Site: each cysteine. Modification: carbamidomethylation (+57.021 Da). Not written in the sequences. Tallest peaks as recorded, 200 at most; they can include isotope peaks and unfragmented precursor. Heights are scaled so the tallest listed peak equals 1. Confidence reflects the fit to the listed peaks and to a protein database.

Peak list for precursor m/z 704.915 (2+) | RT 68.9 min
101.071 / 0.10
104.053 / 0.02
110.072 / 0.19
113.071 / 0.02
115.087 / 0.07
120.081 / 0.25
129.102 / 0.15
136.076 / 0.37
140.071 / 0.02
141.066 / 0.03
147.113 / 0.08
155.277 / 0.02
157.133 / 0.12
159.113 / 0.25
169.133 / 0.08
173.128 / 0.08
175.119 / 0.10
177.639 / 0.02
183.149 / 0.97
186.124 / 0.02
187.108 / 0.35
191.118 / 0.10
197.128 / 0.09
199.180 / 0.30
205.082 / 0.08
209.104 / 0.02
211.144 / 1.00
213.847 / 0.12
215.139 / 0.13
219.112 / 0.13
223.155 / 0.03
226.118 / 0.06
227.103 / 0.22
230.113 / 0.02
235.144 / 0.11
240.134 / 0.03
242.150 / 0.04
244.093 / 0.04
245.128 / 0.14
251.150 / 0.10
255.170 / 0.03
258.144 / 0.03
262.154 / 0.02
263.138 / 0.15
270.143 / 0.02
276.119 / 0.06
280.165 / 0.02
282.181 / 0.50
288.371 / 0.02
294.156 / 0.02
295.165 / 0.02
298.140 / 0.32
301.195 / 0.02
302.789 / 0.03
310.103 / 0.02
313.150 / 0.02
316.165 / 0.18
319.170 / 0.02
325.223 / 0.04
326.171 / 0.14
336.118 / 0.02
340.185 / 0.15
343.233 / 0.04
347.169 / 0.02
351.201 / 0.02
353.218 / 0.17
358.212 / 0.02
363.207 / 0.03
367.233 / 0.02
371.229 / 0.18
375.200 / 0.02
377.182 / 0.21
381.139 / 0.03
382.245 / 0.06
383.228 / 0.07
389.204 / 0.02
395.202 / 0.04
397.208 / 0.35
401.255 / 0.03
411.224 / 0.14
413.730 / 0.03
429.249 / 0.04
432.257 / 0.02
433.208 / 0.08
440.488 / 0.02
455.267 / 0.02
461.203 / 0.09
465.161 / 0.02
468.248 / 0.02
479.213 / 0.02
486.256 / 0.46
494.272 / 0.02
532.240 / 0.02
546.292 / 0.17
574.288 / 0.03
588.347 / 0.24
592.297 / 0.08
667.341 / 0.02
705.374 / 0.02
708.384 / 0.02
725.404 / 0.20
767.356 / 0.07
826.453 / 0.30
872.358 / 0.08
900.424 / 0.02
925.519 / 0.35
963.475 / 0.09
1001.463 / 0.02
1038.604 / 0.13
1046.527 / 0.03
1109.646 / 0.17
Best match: SVIAIVTHGVLSGR - firm
Modifications: none | Calculated mass: 1407.8198 Da | Intensity explained: 28% | Bonds covered: 10 of 13 | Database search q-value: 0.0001 | Protein match: Ribose-phosphate pyrophosphokinase 3 (PRS3, P38689) | Taxon: Saccharomyces cerevisiae | Stretches of unproven order: S1-V2, G9-V10, S12-G13
Marked peaks: {"175.119": "y1", "319.170": "y3", "432.257": "y4", "588.347": "y6", "725.404": "y7", "363.207": "y7 2+", "826.453": "y8", "413.730": "y8 2+", "925.519": "y9", "1038.604": "y10", "1109.646": "y11", "187.108": "b2", "371.229": "b4", "708.384": "y7-NH3", "282.181": "b3-H2O", "353.218": "b4-H2O", "159.113": "a2", "343.233": "a4", "240.134": "internal LSG-H2O", "258.144": "internal LSG", "294.156": "internal HGV", "395.202": "internal VTHG", "110.072": "imm(H)"}

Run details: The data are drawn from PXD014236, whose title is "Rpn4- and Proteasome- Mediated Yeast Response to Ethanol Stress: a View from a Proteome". The specimen is from Saccharomyces cerevisiae. Conditions of this sample: medium: YPD. Enzyme used for proteolysis: trypsin. Spectra from Q Exactive HF.